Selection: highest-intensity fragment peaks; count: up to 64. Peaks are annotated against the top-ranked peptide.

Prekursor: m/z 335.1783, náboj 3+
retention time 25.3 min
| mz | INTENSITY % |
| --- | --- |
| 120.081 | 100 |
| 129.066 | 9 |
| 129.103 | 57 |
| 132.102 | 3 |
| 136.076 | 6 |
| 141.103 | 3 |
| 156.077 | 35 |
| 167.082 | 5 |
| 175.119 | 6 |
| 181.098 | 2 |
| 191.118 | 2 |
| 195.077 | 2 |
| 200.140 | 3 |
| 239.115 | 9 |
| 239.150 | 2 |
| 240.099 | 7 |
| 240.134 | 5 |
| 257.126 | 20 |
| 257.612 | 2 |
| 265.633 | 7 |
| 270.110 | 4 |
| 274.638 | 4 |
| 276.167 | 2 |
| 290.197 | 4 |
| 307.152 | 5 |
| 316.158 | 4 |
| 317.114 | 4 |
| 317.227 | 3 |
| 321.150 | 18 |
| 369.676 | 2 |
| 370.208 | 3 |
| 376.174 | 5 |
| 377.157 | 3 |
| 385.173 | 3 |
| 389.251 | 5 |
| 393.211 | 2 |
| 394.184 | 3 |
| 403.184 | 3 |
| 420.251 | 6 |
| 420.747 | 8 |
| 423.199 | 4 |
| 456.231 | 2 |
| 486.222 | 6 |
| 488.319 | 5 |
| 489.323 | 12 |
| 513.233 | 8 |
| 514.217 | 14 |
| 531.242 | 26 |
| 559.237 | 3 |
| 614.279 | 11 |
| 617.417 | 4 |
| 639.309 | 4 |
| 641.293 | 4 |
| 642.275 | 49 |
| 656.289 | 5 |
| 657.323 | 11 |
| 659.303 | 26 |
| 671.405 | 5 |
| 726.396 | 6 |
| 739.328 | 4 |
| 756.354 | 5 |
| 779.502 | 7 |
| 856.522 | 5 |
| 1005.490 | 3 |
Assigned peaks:
120.081  imm. F
129.066  y2^2+
156.077  y1
191.118  a2
239.115  y2-H2O
257.126  y2
370.208  y3
393.211  y7^2+
639.309  y6-H2O
657.323  y6
Suggested sequence: FAKGTEITH
Estimated probability: 0.99
Modifications: none
Precursor mass error: -0.4 ppm
Explained intensity: 32%
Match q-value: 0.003
Neutral mass: 1002.513 Da
Residues the ladder does not order: F1-A2, G4-E6

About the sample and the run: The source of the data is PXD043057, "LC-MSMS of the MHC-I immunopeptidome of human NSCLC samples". The origin of the sample is Homo sapiens. The sample: material: lung tumor tissue; clinical group: non-small cell lung carcinoma; extract: MHC class I immunoprecipitation (W6/32), eluted peptides. Which protease was used? None; the peptides were measured undigested. The measurements were made on orbitrap.